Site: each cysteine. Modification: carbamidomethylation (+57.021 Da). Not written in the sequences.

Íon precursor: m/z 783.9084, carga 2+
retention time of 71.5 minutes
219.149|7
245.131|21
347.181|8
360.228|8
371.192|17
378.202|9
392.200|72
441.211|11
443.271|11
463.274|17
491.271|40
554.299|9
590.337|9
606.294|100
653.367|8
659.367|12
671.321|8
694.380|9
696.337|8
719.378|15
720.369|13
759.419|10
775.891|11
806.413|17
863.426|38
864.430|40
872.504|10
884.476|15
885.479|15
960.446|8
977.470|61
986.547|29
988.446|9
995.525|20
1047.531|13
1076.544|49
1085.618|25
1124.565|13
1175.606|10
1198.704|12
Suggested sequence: MLFVVNGSLPMSSGK (confidence 99%)
Intensity explained: 63%
Bonds covered: 9 of 14
Observed mass: 1565.802 Da
Fragment annotation:
245.131,b2
360.228,int. LFV
378.202,y4
392.200,b3
463.274,a4
491.271,b4
590.337,b5
606.294,y6
719.378,y7
806.413,y8
863.426,y9
864.430,y9+i
960.446,y10-17
977.470,y10
1076.544,y11
1175.606,y12

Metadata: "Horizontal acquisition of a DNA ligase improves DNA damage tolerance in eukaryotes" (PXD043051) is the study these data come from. Material from Adineta vaga was analysed. The protease used was trypsin. The instrument used was timsTOF Pro.